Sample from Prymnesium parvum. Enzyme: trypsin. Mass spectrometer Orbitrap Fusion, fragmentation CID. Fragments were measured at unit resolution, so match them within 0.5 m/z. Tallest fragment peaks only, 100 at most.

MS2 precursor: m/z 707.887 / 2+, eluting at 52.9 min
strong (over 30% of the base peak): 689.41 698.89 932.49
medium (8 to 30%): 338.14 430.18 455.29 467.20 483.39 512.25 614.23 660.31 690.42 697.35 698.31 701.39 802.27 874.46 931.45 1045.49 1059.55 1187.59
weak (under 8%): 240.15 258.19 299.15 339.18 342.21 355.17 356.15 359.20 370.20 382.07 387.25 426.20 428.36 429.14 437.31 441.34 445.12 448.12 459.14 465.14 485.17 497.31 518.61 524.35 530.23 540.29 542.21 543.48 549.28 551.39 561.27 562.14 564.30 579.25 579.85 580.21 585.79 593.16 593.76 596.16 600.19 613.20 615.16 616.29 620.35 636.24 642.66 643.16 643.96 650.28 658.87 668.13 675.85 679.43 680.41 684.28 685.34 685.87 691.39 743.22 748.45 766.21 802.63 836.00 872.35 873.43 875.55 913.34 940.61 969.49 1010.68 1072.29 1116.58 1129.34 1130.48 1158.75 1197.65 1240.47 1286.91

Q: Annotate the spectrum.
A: 564.30 (y5); 748.45 (y7 +LA); 932.49 (y9 +PS); 467.20 (y9 2+); 1045.49 (y10 +L); 1116.58 (y11 +A); 1187.59 (y12 +A); 299.15 (b3 +KVA); 370.20 (b4 +A); 483.39 (b5 +L); 1197.65 (b12); 342.21 (a4); 455.29 (a5); 698.89 (parent-H2O 2+)

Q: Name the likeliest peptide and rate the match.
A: KVAALPSLAGC[Carbamidomethyl]EAK [0.99]

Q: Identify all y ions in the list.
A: y5, y7, y9, y10, y11 and y12.

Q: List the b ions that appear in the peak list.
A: b3, b4, b5 and b12.